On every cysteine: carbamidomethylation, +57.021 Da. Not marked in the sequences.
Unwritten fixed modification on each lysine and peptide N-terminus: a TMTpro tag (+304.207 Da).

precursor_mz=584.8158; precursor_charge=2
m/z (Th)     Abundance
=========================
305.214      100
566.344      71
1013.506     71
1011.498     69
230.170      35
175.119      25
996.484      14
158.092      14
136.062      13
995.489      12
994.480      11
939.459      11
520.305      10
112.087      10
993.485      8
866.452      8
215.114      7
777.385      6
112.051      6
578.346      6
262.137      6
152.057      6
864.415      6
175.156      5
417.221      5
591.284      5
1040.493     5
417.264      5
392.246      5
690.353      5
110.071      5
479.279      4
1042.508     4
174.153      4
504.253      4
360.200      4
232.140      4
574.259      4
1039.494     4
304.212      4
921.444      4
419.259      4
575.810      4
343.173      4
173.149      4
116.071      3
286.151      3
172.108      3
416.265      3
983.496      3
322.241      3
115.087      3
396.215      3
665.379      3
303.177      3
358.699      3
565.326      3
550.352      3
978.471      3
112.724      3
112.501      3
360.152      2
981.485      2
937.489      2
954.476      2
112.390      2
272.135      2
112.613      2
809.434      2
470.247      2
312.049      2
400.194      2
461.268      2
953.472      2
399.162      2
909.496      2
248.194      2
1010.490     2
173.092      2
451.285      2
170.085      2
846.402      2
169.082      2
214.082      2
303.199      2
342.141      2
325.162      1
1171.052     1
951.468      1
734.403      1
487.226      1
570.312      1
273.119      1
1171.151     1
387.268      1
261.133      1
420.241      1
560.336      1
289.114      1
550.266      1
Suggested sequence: SSVSSGGAGR, 99%
Formula: C40[13C]7H82N14[15N]2O18 | Intensity explained: 34% | Backbone bonds with an ion: 9 of 9 | Protein's organism: Homo sapiens | Measured neutral mass: 1167.617 Da | Order not fixed by the main ion series: none
Peak labels: immonium R-NH3 (112.087), y1-NH3 (158.092), y1 (175.119), y2-NH3 (215.114), y2 (232.140), y3-NH3 (286.151), y3 (303.177), tag ion (305.214), y4-NH3 (343.173), y4 (360.200), b1 (392.246), y5-NH3 (400.194), y5 (417.221), a2 (451.285), b2-H2O (461.268), b2 (479.279), y6-NH3 (487.226), y6 (504.253), a3 (550.352), b3-H2O (560.336), y7-NH3 (574.259), precursor-H2O^2 (575.810), b3 (578.346), y7 (591.284), b4 (665.379), y8 (690.353), b5-H2O (734.403), y9 (777.385), b6 (809.434), b7 (866.452), a8 (909.496), b8 (937.489)

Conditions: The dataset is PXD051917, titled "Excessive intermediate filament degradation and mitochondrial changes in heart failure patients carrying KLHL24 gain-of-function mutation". Organism of origin: Homo sapiens. Protein digestion was performed with trypsin. Spectra were acquired by HCD fragmentation; the instrument was Orbitrap Exploris 480.